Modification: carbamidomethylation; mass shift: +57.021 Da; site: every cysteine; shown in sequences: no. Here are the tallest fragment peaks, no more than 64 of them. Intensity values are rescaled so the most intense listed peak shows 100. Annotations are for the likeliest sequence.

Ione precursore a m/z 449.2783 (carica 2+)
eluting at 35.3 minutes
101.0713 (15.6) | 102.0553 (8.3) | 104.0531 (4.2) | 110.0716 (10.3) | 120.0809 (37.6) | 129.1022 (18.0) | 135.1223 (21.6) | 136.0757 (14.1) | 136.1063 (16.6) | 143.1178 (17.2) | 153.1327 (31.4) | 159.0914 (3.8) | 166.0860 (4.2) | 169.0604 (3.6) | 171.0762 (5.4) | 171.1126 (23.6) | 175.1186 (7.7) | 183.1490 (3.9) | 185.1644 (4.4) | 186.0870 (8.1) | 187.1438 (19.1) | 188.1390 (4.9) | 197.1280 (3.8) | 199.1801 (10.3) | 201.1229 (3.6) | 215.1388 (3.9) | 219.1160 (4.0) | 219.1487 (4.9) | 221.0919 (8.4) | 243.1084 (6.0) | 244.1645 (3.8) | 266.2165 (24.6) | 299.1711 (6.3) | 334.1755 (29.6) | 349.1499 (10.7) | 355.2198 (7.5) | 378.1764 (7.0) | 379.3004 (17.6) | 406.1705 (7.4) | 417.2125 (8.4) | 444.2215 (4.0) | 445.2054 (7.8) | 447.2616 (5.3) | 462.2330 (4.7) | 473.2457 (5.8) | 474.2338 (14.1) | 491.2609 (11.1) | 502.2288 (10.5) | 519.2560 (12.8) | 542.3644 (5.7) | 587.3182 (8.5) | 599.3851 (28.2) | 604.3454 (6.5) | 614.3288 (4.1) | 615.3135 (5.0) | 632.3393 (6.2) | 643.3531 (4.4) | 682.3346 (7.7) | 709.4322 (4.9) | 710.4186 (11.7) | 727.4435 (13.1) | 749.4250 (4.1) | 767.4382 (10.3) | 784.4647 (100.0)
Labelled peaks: y(1) (153.1327) | y(2) (266.2165) | y(3) (379.3004) | y(4) (542.3644) | y(5) (599.3851) | y(6) (727.4435) | y(7) (784.4647) | b(2) (171.1126) | b(3) (299.1711) | b(5) (519.2560) | b(6) (632.3393) | y(1)-18 (135.1223) | y(1)-17 (136.1063) | y(6)-17 (710.4186) | y(7)-17 (767.4382) | b(5)-17 (502.2288) | b(6)-18 (614.3288) | b(6)-17 (615.3135) | a(2) (143.1178) | a(5) (491.2609) | a(6) (604.3454) | internal GQ (186.0870) | internal GY (221.0919) | internal GQG (243.1084) | internal GYL (334.1755) | internal QGY (349.1499) | internal GQGY (406.1705) | internal GYLI (447.2616) | internal QGYL (462.2330) | immonium Q (101.0713) | immonium Y (136.0757)
Plausible peptides:
#1 IGQGYLIK[Label:13C(6)]: 99%
PTMs: a heavy SILAC label on K8; Chemical formula: C36[13C]6H70N10O11; Calculated mass: 896.5427 Da; Precursor mass error: -0.7 ppm; Bonds covered: 7 of 7; Protein: Large ribosomal subunit protein uL3 (Rpl3, P27659); Protein's organism: Mus musculus; Precursor neutral mass: 896.542 Da; Residues whose order the peaks leave open: none

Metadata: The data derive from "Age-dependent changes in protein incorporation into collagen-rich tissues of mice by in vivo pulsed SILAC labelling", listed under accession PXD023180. The sample originates from Mus musculus. The sample: treatment: pulsed SILAC heavy lysine diet. Enzyme: trypsin. Fragmentation was done with HCD.